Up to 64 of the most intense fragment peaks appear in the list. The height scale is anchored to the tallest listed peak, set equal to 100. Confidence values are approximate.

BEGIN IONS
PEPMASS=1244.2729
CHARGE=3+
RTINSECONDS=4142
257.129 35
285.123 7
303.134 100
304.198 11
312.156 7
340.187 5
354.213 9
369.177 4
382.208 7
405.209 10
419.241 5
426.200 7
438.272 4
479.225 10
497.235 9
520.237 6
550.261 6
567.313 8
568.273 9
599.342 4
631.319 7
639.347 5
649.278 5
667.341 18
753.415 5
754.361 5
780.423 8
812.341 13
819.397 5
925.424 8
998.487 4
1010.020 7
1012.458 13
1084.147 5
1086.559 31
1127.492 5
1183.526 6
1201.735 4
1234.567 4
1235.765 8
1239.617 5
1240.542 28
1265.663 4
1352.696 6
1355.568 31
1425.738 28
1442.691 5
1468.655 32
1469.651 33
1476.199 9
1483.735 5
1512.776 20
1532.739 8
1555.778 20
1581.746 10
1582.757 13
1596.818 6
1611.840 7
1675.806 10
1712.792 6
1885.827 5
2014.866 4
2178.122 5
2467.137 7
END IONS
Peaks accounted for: 312.156 [int PVD], 354.213 [a5], 369.177 [int GPVD], 382.208 [b5], 405.209 [y3], 479.225 [b6-H2O], 497.235 [b6], 520.237 [y4], 550.261 [b7-H2O], 568.273 [b7], 639.347 [a8], 649.278 [y5], 667.341 [b8], 780.423 [b9], 812.341 [y6], 925.424 [y7], 1010.020 [b20²⁺], 1012.458 [y8], 1183.526 [y10], 1240.542 [y11], 1265.663 [b13], 1355.568 [y12], 1468.655 [y13], 1469.651 [y13 13C], 1476.199 [y26²⁺], 1532.739 [y27²⁺], 1581.746 [y14], 1582.757 [y14 13C], 1712.792 [y15]
Assignment: AGGPVDAVIN[+0.9840]ELKPLLEEGDMIIDGGNSLYEDTER, probability 75%
Observed mass: 3729.797 Da

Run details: Source species: Synechocystis sp. PCC 6803 substr. GT-I. Sample conditions: strain: PCC 6803 substrain GT-I; material: cells; medium: BG-11; setting: turbidostat photobioreactor, artificial day-night light regime, 7% CO2. Proteolytic enzyme: trypsin. Fragmentation: HCD; instrument: Q Exactive HF.